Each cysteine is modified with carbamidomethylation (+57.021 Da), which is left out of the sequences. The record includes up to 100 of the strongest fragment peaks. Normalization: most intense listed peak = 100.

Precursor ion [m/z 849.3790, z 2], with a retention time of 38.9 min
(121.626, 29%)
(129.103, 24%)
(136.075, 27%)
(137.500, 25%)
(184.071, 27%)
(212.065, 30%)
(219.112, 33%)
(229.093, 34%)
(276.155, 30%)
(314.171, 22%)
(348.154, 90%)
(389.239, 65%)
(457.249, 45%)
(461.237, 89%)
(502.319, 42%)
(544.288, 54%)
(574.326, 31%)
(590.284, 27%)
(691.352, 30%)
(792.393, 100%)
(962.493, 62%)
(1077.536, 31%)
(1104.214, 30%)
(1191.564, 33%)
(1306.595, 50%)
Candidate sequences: {"NNYDNDAVTFSPQGR": "99%"}
PTMs: none
Molecular formula: C71H104N22O27
Calculated monoisotopic mass: 1696.7441 Da
Mass error: -0.4 ppm
Bond coverage: 9 of 14
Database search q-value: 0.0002
Measured neutral mass: 1696.743 Da
Order not shown by the fragments: A7-V8, P12-R15
Annotation: y4 at 457.249, y5 at 544.288, y6 at 691.352, y7 at 792.393, y9 at 962.493, y10 at 1077.536, y11 at 1191.564, y12 at 1306.595, b2 at 229.093, b2-NH3 at 212.065, Y immonium at 136.075

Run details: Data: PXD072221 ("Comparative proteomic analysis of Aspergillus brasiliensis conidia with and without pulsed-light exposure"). Taxonomy: Aspergillus brasiliensis CBS 101740. Sample conditions: strain: CBS 101740; material: conidia; treatment: pulsed light; dose: 1.24 J/cm2. The protein sample was treated with trypsin for digestion. Acquisition was done on Q Exactive HF.